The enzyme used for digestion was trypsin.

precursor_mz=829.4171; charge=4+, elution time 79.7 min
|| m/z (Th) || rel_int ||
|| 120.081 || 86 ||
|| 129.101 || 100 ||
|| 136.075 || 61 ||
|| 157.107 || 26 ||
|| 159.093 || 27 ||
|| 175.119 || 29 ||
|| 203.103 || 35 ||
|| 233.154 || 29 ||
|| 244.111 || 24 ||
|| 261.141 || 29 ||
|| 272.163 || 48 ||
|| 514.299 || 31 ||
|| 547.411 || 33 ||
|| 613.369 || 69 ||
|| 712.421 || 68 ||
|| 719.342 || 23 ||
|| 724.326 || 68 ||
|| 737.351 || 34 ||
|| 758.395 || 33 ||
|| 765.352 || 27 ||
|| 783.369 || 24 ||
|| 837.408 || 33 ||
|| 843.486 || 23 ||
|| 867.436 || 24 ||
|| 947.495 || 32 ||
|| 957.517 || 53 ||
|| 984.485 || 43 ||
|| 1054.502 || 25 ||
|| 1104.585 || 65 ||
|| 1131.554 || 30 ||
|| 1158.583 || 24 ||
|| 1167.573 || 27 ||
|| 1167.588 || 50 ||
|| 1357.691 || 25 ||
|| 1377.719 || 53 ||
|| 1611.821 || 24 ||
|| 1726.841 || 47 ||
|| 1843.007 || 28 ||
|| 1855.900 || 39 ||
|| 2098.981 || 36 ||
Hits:
- DGKPVSAFHDIPLYADEANGIFNMVVEIPR: very likely, 90%
Chemical formula: C150H228N38O45S
Intensity explained: 47%
Bonds covered: 13 of 29
Order taken from the database: D1-D10, P12-L13, Y14-A15, A18-I21, E27-P29
Peak identities:
120.081 → imm(F)
136.075 → imm(Y)
157.107 → y1-H2O+
175.119 → y1+
514.299 → y4+
613.369 → y5+
712.421 → y6+
843.486 → y7+
957.517 → y8+
1054.502 → b10+
1104.585 → y9+
1167.573 → b11+
1357.691 → y24-NH3++
1377.719 → b13+
1611.821 → b15+
1726.841 → b16+
1855.900 → b17+